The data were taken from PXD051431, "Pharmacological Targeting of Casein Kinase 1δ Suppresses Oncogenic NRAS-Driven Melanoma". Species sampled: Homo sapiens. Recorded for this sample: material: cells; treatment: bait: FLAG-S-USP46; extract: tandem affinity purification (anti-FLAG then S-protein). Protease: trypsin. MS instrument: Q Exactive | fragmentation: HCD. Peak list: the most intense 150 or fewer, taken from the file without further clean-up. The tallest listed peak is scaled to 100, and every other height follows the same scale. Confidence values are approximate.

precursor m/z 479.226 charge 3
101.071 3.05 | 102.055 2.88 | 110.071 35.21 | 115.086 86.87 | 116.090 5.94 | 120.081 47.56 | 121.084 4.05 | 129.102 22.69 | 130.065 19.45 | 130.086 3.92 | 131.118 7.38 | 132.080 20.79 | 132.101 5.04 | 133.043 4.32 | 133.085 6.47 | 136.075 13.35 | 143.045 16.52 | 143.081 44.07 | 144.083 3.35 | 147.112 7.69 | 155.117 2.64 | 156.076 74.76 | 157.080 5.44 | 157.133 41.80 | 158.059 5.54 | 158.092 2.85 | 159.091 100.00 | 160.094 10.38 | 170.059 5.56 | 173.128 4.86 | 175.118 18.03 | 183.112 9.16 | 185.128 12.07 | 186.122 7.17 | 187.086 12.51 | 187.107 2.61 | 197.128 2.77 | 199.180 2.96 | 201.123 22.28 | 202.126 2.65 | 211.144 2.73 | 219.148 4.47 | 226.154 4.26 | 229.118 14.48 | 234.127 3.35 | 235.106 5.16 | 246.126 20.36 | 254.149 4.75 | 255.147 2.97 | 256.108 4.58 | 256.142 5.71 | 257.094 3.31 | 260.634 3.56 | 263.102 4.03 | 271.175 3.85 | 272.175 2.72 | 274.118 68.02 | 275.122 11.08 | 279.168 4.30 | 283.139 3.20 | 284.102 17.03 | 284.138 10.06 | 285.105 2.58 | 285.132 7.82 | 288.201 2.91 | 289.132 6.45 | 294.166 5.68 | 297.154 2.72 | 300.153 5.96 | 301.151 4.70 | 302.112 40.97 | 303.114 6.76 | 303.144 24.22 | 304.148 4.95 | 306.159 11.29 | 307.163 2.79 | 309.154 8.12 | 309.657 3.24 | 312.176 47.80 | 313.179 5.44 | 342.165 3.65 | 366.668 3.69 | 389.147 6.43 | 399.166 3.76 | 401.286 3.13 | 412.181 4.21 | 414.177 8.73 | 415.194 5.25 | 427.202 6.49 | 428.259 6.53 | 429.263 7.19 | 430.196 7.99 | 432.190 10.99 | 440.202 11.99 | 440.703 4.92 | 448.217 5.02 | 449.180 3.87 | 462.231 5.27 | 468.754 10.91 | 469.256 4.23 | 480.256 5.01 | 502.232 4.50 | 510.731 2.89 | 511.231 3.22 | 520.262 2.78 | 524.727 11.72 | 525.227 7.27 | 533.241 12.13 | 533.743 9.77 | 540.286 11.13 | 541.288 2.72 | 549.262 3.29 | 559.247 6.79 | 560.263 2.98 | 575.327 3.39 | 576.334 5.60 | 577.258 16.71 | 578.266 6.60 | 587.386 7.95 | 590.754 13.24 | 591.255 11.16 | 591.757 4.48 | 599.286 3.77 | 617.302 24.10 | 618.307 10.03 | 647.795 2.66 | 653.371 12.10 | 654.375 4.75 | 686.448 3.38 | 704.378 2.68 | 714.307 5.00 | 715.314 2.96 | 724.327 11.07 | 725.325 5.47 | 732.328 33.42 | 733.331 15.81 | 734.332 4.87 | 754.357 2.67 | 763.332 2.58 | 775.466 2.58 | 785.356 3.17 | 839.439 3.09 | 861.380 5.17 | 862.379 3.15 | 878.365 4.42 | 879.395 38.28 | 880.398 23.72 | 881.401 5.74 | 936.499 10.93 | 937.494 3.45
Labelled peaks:
156.076	y1
303.144	y2
432.190	y3
617.302	y5
309.154	y5++
732.328	y6
366.668	y6++
879.395	y7
440.202	y7++
533.241	y8++
590.754	y9++
143.081	b2
285.132	y2-H2O
414.177	y3-H2O
599.286	y5-H2O
300.153	y5-H2O++
861.380	y7-H2O
524.727	y8-NH3++
115.086	a2
157.133	int(AI-CO)
185.128	int(AI)
186.122	int(GK)
201.123	int(ID-CO)
229.118	int(ID)
235.106	int(FD-CO)
263.102	int(FD)
274.118	int(DW-CO)
301.151	int(DGK)
302.112	int(DW)
415.194	int(IDW)
448.217	int(FDGK)
449.180	int(DWF)
462.231	int(GKEF)
102.055	immonium E
110.071	immonium H
120.081	immonium F
159.091	immonium W
116.090	a2 isotope
121.084	immonium F isotope
144.083	b2 isotope
157.080	y1 isotope
160.094	immonium W isotope
202.126	int(ID-CO) isotope
275.122	int(DW-CO) isotope
303.114	int(DW) isotope
304.148	y2 isotope
309.657	y5++ isotope
440.703	y7++ isotope
525.227	y8-NH3++ isotope
533.743	y8++ isotope
591.255	y9++ isotope
591.757	y9++ 2nd isotope
618.307	y5 isotope
733.331	y6 isotope
734.332	y6 2nd isotope
862.379	y7-H2O isotope
880.398	y7 isotope
881.401	y7 2nd isotope
Proposed sequence: AAIDWFDGKEFH 99%
Mods: none | Elemental formula: C68H90N16O19 | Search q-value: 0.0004 | From protein: TATA-binding protein-associated factor 2N (TAF15, Q92804) | Species: Homo sapiens | Cleavage: one end was not made by the enzyme | Order not shown by the fragments: G8-K9